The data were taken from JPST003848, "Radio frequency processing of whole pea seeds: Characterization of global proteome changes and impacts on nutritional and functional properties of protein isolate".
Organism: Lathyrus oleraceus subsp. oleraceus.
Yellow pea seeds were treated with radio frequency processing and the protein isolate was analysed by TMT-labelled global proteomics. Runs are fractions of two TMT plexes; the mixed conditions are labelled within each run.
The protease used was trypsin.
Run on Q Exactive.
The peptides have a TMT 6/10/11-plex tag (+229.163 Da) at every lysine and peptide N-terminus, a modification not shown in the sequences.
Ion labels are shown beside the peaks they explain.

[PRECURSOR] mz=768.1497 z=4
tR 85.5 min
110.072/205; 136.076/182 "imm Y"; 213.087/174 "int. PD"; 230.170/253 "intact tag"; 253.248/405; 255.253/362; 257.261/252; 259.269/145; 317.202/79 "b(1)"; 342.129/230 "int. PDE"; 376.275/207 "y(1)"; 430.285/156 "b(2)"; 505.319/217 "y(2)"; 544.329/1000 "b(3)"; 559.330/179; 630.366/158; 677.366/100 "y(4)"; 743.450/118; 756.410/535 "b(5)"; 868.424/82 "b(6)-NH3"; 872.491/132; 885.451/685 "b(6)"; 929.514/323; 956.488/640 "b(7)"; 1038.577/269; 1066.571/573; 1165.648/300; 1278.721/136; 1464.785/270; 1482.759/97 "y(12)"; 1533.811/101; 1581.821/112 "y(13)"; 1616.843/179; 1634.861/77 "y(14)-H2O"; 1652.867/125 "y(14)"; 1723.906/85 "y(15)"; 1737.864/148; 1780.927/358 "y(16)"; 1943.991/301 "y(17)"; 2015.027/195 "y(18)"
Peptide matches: {"SINPDEAVAYGAAVQAAILTGEGDEK with a sodium ion in place of a proton (+21.982 Da) (unlocalised)": "90%"}